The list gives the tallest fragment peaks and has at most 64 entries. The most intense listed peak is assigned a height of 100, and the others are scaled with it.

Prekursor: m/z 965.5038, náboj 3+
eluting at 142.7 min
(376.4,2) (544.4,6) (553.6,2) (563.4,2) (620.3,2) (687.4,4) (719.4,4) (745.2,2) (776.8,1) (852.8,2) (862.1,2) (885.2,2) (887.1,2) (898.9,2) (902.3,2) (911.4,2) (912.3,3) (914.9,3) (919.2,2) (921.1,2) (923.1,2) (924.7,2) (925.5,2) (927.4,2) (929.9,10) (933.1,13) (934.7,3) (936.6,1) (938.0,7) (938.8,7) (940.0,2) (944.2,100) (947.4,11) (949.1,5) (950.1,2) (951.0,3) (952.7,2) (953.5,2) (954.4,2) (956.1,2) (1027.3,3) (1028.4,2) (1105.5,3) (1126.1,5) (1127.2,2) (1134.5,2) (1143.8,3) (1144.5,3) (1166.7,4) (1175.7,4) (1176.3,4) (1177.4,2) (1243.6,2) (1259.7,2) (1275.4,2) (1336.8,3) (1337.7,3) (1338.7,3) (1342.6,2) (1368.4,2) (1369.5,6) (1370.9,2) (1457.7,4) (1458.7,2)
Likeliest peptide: (tmt)-DFAGPYFVSEDNM(ox)AFGK(tmt)PAK(tmt)
Confidence: 0.90
Not ruled out: none in contention
Calculated monoisotopic mass: 2893.4929 Da; Source protein: Transmembrane protein 222 (TMEM222, Q9H0R3); Residues: 85-104
Fragment ions: 719.4 = y9^2+, 1457.7 = b11, 1027.3 = b7, 1105.5 = y6, 1028.4 = b7 isotope, 1458.7 = b11 isotope

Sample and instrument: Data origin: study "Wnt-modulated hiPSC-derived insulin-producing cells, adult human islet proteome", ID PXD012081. Organism(s): Homo sapiens. Conditions of this sample: run type: fraction series; material: hiPSC-derived pancreatic endocrine cells and adult pancreatic islets (mixed in TMT pool); extract: basic pH reversed-phase peptide fraction. Enzymatic digestion was performed using trypsin. Fragmentation was carried out by CID, with Orbitrap Fusion as the instrument. Expect fragment mass errors of up to 0.5 m/z.